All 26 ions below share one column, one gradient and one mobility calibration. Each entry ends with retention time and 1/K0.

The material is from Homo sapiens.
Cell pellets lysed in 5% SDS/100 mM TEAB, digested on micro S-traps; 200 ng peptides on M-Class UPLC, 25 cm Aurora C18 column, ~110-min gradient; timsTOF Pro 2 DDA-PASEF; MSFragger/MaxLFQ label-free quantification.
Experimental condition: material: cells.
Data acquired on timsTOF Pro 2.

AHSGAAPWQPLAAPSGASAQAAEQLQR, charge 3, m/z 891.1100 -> 1/K0 0.991, RT 78.2 min
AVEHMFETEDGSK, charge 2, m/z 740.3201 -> 1/K0 0.990, RT 43.5 min
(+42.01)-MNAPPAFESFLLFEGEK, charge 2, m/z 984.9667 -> 1/K0 1.226, RT 116.8 min
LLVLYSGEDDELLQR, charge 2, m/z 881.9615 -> 1/K0 1.079, RT 94.3 min
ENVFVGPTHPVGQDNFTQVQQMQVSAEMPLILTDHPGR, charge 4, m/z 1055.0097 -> 1/K0 1.126, RT 100.8 min
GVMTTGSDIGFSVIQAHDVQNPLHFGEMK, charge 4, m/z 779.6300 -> 1/K0 0.993, RT 97.9 min
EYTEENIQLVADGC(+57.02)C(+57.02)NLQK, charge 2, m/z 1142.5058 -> 1/K0 1.229, RT 78.5 min
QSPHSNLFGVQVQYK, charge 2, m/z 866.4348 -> 1/K0 1.072, RT 65.4 min
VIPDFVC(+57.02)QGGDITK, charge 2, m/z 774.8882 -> 1/K0 1.013, RT 78.3 min
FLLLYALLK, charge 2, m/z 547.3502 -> 1/K0 0.881, RT 110.6 min
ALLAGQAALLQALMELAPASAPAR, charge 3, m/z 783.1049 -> 1/K0 1.022, RT 117.3 min
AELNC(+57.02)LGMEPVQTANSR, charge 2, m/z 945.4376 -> 1/K0 1.111, RT 69.5 min
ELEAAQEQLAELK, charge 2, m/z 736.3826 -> 1/K0 1.021, RT 72.5 min
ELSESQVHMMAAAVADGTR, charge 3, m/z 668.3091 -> 1/K0 0.864, RT 78.9 min
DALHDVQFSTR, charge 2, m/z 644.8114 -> 1/K0 0.937, RT 56.4 min
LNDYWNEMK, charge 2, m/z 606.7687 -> 1/K0 0.897, RT 66.4 min
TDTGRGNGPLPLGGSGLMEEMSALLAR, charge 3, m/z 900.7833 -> 1/K0 0.978, RT 110.8 min
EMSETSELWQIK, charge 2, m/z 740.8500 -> 1/K0 0.986, RT 81.4 min
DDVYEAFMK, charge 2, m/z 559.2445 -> 1/K0 0.838, RT 79.4 min
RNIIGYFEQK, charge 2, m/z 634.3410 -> 1/K0 0.931, RT 63.3 min
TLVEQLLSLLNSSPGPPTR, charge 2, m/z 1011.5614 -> 1/K0 1.154, RT 116.8 min
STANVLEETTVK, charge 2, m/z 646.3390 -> 1/K0 0.911, RT 53.8 min
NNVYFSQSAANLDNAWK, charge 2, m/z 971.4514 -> 1/K0 1.128, RT 86.3 min
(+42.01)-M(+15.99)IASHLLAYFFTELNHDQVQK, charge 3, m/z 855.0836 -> 1/K0 1.056, RT 117.0 min
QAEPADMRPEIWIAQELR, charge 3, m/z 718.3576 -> 1/K0 0.867, RT 95.6 min
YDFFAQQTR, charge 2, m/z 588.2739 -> 1/K0 0.883, RT 65.6 min